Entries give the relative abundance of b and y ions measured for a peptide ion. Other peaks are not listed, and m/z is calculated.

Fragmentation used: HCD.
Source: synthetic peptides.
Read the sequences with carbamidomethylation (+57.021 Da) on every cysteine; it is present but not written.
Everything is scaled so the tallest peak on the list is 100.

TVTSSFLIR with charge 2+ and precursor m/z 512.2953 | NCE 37
175.119 = 17 [y1]
201.123 = 25 [b2]
288.203 = 3 [y2]
302.171 = 2 [b3]
401.287 = 5 [y3]
548.355 = 7 [y4]
635.388 = 17 [y5]
722.420 = 23 [y6]
823.467 = 100 [y7]
922.536 = 1 [y8]

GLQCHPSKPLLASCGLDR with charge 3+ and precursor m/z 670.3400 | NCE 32
171.113 = 22 [b2]
175.119 = 34 [y1]
299.171 = 12 [b3]
459.202 = 6 [b4]
460.251 = 19 [y4]
503.250 = 3 [b9²⁺]
551.290 = 19 [y10²⁺]
559.792 = 9 [b10²⁺]
596.261 = 31 [b5]
615.337 = 9 [y11²⁺]
616.334 = 6 [b11²⁺]
620.282 = 25 [y5]
651.853 = 6 [b12²⁺]
693.314 = 3 [b6]
707.314 = 66 [y6]
775.384 = 3 [b14²⁺]
775.909 = 9 [y14²⁺]
778.351 = 100 [y7]
780.346 = 16 [b7]
855.924 = 12 [y15²⁺]
891.435 = 66 [y8]
908.441 = 25 [b8]
919.954 = 6 [y16²⁺]
1004.519 = 16 [y9]
1101.572 = 38 [y10]
1413.752 = 6 [y13]

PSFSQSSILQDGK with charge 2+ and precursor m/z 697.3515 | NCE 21
185.092 = 39 [b2]
204.134 = 55 [y2]
319.161 = 39 [y3]
332.160 = 23 [b3]
419.193 = 27 [b4]
447.220 = 50 [y4]
547.251 = 40 [b5]
560.304 = 56 [y5]
605.309 = 42 [y11²⁺]
634.283 = 14 [b6]
648.825 = 7 [y12²⁺]
673.388 = 22 [y6]
721.315 = 6 [b7]
760.420 = 37 [y7]
834.399 = 21 [b8]
847.452 = 100 [y8]
947.483 = 29 [b9]
975.511 = 35 [y9]
1062.543 = 69 [y10]
1075.542 = 17 [b10]
1190.569 = 47 [b11]
1209.611 = 55 [y11]
1296.643 = 22 [y12]

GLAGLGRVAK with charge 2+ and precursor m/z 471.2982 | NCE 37
147.113 = 13 [y1]
171.113 = 83 [b2]
218.150 = 6 [y2]
242.150 = 11 [b3]
299.171 = 8 [b4]
317.218 = 3 [y3]
322.216 = 6 [y6²⁺]
350.727 = 17 [y7²⁺]
386.245 = 22 [y8²⁺]
442.787 = 2 [y9²⁺]
473.319 = 2 [y4]
530.341 = 47 [y5]
625.378 = 14 [b7]
700.446 = 83 [y7]
724.446 = 2 [b8]
771.484 = 100 [y8]
795.484 = 4 [b9]

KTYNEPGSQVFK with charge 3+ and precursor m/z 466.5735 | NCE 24
147.113 = 8 [y1]
230.150 = 4 [b2]
254.132 = 1 [b4²⁺]
261.158 = 1 [y4²⁺]
294.181 = 11 [y2]
318.653 = 8 [b5²⁺]
381.711 = 100 [y7²⁺]
393.213 = 5 [b3]
393.250 = 5 [y3]
395.690 = 1 [b7²⁺]
507.256 = 19 [b4]
521.308 = 9 [y4]
608.340 = 14 [y5]
636.299 = 46 [b5]
665.362 = 47 [y6]
762.414 = 75 [y7]
790.373 = 3 [b7]
1005.464 = 2 [b9]
1104.532 = 1 [b10]

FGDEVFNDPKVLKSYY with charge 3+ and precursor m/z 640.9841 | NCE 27
182.081 = 12 [y1]
205.097 = 33 [b2]
320.124 = 26 [b3]
345.145 = 11 [y2]
432.177 = 3 [y3]
449.167 = 17 [b4]
450.763 = 2 [y7²⁺]
499.289 = 80 [y8²⁺]
548.235 = 11 [b5]
556.803 = 2 [y9²⁺]
560.271 = 9 [y4]
613.824 = 12 [y10²⁺]
673.356 = 8 [y5]
687.359 = 72 [y11²⁺]
695.304 = 2 [b6]
736.893 = 56 [y12²⁺]
772.424 = 9 [y6]
788.904 = 1 [b14²⁺]
801.414 = 25 [y13²⁺]
858.928 = 54 [y14²⁺]
887.438 = 100 [y15²⁺]
900.519 = 3 [y7]
924.373 = 14 [b8]
997.572 = 23 [y8]
1112.599 = 2 [y9]
1226.642 = 4 [y10]
1373.710 = 4 [y11]

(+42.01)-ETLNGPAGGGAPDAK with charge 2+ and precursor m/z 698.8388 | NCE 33
147.113 = 23 [y1]
218.150 = 46 [y2]
273.108 = 80 [b2]
333.177 = 8 [y3]
386.192 = 17 [b3]
420.714 = 21 [y10²⁺]
430.230 = 100 [y4]
449.225 = 5 [y11²⁺]
501.267 = 12 [y5]
557.257 = 23 [b5]
558.288 = 15 [y6]
615.310 = 25 [y7]
654.309 = 4 [b6]
672.331 = 68 [y8]
743.368 = 14 [y9]
840.421 = 50 [y10]
897.442 = 53 [y11]
1011.485 = 33 [y12]
1064.501 = 4 [b12]
1124.569 = 5 [y13]

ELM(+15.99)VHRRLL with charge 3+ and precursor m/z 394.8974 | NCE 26
132.102 = 4 [y1]
243.134 = 2 [b2]
279.198 = 11 [y4²⁺]
347.727 = 63 [y5²⁺]
397.261 = 100 [y6²⁺]
401.287 = 2 [y3]
470.779 = 84 [y7²⁺]
526.295 = 10 [b8²⁺]
527.321 = 16 [y8²⁺]

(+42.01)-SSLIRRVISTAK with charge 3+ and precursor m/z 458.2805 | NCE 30
147.113 = 33 [y1]
218.150 = 6 [y2]
319.198 = 1 [y3]
330.166 = 2 [b3]
378.230 = 6 [b6²⁺]
387.745 = 1 [y7²⁺]
406.230 = 4 [y4]
427.764 = 1 [b7²⁺]
484.306 = 2 [b8²⁺]
519.314 = 4 [y5]
522.338 = 1 [y9²⁺]
527.822 = 9 [b9²⁺]
578.346 = 51 [b10²⁺]
599.351 = 2 [b5]
613.864 = 100 [b11²⁺]
618.382 = 2 [y6]

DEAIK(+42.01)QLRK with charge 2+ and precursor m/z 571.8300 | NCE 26
147.113 = 19 [y1]
245.077 = 61 [b2]
300.155 = 7 [b5²⁺]
303.214 = 15 [y2]
316.114 = 86 [b3]
357.735 = 7 [y5²⁺]
414.277 = 30 [y6²⁺]
416.298 = 11 [y3]
429.198 = 15 [b4]
449.795 = 95 [y7²⁺]
498.777 = 8 [b8²⁺]
514.317 = 50 [y8²⁺]
544.357 = 39 [y4]
599.304 = 7 [b5]
714.462 = 100 [y5]
727.362 = 3 [b6]
827.546 = 36 [y6]
840.446 = 6 [b7]
898.583 = 36 [y7]
996.547 = 16 [b8]

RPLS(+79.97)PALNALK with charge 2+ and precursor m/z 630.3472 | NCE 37
147.113 = 100 [y1]
254.161 = 69 [b2]
260.197 = 47 [y2]
315.203 = 19 [y6²⁺]
331.234 = 17 [y3]
367.245 = 15 [b3]
445.277 = 12 [y4]
500.752 = 12 [b9²⁺]
702.333 = 34 [b6]
726.451 = 26 [y7]
815.418 = 24 [b7]
929.460 = 17 [b8]
1000.498 = 16 [b9]